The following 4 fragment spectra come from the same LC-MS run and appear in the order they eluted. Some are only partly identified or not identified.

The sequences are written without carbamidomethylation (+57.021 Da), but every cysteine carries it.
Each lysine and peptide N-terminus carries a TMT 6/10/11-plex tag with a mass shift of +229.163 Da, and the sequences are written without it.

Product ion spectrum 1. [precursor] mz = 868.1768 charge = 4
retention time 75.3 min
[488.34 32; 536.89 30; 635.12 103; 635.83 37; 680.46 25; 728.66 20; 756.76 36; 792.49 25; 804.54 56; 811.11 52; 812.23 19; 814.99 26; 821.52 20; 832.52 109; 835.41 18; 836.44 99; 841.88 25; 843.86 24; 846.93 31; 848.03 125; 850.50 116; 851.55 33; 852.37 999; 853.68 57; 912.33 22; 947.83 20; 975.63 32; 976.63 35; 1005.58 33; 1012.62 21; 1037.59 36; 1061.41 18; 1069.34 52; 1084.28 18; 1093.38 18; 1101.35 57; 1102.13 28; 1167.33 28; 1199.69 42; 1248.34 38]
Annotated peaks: 488.34 is b6(2+), 536.89 is b7(2+), 635.12 is b9(2+), 832.52 is y24(3+) or b13-H2O(2+), 975.63 is b6, 1037.59 is y20(2+), 1199.69 is y23(2+), 1248.34 is y24(2+)
First choice: RPQYSNPPVQGEVM(+15.99)EGADN(+0.98)QGAGEQGRPVR, probability 0.20 / RPQYSNPPVQGEVM(+15.99)EGADNQGAGEQ(+0.98)GRPVR, probability 0.15 / RPQYSNPPVQGEVM(+15.99)EGADNQ(+0.98)GAGEQGRPVR, probability 0.10
Positional isomers that this scan does not fully resolve.

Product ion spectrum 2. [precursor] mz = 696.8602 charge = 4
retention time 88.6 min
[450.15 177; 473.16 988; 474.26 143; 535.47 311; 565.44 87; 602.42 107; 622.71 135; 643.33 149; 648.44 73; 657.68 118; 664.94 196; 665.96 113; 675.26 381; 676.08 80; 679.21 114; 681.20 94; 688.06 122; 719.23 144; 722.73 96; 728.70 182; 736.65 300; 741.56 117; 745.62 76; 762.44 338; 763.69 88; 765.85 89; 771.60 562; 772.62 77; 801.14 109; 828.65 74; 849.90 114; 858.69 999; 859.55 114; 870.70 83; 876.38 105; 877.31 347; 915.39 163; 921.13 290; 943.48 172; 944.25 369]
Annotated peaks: 450.15 is y5(2+), 473.16 is y2, 474.26 is y2 M+1, 535.47 is y7(2+), 565.44 is b6(2+), 602.42 is y3, 648.44 is y9-H2O(2+), 657.68 is y9(2+), 675.26 is b14(3+), 736.65 is b9(2+), 762.44 is y4, 771.60 is y11(2+) or b16(3+), 801.14 is b10(2+), 828.65 is y12(2+), 858.69 is b11(2+), 915.39 is b12(2+), 921.13 is y14(2+), 943.48 is b13(2+), 944.25 is b4
First choice: QKNN(+0.98)GQNLDEDLGHCEPK, probability 0.80 / QKN(+0.98)NGQNLDEDLGHCEPK, probability 0.10 / Q(+0.98)KNNGQNLDEDLGHCEPK, probability 0.05
Positional isomers that this scan does not fully resolve.

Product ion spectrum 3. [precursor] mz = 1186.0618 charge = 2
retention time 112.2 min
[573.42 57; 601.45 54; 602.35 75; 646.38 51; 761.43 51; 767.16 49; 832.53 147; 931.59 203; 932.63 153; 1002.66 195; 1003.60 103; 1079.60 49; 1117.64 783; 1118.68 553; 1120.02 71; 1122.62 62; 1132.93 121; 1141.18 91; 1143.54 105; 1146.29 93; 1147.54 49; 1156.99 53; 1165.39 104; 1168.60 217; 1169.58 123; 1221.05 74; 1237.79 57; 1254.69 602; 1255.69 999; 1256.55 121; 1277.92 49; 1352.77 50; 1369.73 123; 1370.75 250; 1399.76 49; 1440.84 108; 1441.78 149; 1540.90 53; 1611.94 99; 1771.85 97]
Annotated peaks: 573.42 is a4, 601.45 is b4, 761.43 is b5, 832.53 is b6, 931.59 is b7, 932.63 is b7 M+1, 1002.66 is b8, 1003.60 is b8 M+1, 1117.64 is b9, 1118.68 is b9 M+1, 1122.62 is y8-H2O, 1237.79 is y10-NH3, 1254.69 is y10, 1352.77 is y11-NH3, 1369.73 is y11, 1440.84 is y12
First choice: GTNVCAVAN(+0.98)GGCQQLCLYR, probability 0.90
Modifications: deamidation on N9 | Calculated monoisotopic mass: 2370.1082 Da | Error: +0.4 ppm | Stretches of unproven order: G1-V4, G10-R19

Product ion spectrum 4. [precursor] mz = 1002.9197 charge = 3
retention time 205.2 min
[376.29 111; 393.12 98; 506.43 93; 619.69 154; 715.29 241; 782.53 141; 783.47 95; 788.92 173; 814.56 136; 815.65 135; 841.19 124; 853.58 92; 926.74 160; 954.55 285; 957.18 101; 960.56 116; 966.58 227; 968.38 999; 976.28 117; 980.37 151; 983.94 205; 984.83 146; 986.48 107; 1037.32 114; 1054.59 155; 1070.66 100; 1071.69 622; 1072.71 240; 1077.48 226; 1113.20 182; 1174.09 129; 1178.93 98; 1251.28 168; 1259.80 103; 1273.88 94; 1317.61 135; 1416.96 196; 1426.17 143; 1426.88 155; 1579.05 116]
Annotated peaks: 376.29 is y1, 506.43 is b2, 782.53 is b4, 814.56 is y5, 853.58 is b5, 954.55 is b6, 968.38 is b12(2+), 1054.59 is y7-NH3, 1071.69 is y7, 1072.71 is y7 M+1, 1077.48 is y14(2+)
First choice: YLLYATSYLLFKPCPEVIK picked at isotope +1, probability 0.99
Modifications: only the fixed ones | Calculated monoisotopic mass: 3004.7320 Da | Stretches of unproven order: Y1-L2, L3-Y4, S7-K12, P13-C14, P15-I18

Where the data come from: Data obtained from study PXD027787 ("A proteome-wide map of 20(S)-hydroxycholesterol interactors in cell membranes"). The sample was obtained from Mus musculus. A biotinylated, photoreactive chemoproteomics probe mimicking the osteogenic oxysterol 20(S)-hydroxycholesterol was used to map its protein interactors in membranes of living mouse fibroblasts. Probe pulldowns with competition by 20(S)-hydroxycholesterol and related sterols were quantified by TMT multiplexing or label-free analysis. Sample details: strain: NIH3T3; material: cell lysate; extract: biotinylated 20(S)-hydroxycholesterol probe pulldown; method: TMT10plex labelling, real-time search. Protease for the digest: trypsin. Peptides were fragmented with CID. The fragment scans are low resolution (about ±0.5 m/z).